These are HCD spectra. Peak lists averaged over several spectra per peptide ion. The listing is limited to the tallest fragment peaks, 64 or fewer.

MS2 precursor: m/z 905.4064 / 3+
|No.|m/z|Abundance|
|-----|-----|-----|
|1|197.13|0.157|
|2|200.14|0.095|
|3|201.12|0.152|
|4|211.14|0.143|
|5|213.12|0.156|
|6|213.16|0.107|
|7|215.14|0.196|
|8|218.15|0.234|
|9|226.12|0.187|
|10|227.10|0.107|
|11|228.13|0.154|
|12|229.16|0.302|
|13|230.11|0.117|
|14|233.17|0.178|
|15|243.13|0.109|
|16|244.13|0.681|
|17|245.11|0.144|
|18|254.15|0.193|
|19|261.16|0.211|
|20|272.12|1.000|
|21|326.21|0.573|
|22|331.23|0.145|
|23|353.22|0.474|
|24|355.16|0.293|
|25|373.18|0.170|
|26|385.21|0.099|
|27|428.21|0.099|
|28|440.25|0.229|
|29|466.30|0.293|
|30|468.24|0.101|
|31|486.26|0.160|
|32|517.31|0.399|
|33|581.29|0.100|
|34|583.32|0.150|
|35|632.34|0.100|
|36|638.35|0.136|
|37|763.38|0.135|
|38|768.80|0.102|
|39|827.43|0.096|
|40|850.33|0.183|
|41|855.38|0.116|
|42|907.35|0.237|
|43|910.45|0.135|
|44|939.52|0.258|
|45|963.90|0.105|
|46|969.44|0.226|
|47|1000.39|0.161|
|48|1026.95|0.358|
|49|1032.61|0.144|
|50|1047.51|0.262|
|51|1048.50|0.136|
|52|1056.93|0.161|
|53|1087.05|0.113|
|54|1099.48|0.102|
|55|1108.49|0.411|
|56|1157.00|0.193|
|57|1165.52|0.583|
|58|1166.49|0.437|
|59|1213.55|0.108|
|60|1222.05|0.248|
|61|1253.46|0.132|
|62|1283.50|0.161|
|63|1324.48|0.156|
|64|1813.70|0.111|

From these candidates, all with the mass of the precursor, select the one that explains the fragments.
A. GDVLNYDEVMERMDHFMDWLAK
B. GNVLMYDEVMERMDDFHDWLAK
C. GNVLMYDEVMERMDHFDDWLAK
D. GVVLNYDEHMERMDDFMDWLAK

The answer is A. Series b and y, matched ions: 15 for A, 6 for B, 5 for C and 7 for D.

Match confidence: almost certain
Assignments:
200.14  y_2-H2O
201.12  y_2-NH3
213.16  int(VL)
218.15  y_2
228.13  int(LN)
244.13  a_3
272.12  b_3
331.23  y_3
385.21  b_4
517.31  y_4
632.34  y_5
763.38  y_6
855.38  y_13^2
910.45  y_7
969.44  y_15^2
1026.95  y_16^2
1047.51  y_8
1048.50  y_8 iso1
1108.49  y_17^2
1157.00  y_18-NH3^2
1165.52  y_18^2
1222.05  y_19^2